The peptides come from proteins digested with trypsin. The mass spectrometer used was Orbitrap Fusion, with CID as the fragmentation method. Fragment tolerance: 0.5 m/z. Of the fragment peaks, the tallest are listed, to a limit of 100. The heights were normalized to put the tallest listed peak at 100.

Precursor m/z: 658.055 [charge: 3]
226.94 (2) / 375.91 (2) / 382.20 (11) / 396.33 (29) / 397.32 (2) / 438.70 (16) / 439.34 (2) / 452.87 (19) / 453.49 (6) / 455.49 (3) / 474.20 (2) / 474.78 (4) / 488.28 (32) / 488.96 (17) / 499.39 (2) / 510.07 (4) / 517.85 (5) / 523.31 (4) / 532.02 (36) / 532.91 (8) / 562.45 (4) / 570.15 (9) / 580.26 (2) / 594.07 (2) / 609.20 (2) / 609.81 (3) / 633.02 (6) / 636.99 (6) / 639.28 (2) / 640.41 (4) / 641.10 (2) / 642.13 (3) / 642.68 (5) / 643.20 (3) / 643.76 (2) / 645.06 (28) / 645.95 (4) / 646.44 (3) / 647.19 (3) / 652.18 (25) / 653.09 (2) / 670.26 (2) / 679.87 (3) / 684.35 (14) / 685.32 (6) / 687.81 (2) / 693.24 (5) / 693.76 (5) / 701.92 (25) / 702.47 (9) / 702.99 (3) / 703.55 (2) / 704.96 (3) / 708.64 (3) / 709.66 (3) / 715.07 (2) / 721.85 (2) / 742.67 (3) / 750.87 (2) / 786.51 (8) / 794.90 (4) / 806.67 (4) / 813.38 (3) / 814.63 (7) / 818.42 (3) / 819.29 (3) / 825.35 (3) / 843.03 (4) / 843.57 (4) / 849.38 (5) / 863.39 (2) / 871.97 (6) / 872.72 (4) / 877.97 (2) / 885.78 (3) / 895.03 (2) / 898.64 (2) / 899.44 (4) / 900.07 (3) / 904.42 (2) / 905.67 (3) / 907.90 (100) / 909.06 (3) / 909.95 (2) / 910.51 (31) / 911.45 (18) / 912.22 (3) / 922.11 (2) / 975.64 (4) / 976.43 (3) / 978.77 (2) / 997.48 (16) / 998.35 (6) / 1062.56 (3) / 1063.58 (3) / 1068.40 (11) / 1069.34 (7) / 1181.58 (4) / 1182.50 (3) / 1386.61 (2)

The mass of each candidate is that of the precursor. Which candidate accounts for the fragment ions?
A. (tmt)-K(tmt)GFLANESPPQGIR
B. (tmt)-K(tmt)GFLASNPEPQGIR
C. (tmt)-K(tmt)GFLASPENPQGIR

The peptide is (tmt)-K(tmt)GFLASPENPQGIR (C).

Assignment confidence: 0.99
Fragment annotation: 532.02: b6++, 488.28: b5++, 910.51: y8, 396.33: b3++, 645.06: b8++, 652.18: prec-H2O+++, 701.92: b9++, 452.87: b4++, 911.45: y8 isotope, 997.48: y9, 684.35: y6, 1068.40: y10, 570.15: y5, 814.63: b11++, 1069.34: y10 isotope, 998.35: y9 isotope, 685.32: y6 isotope, 843.03: b12++, 1181.58: y11, 975.64: b5, 1182.50: y11 isotope, 813.38: y7, 1062.56: b6, 499.39: y9++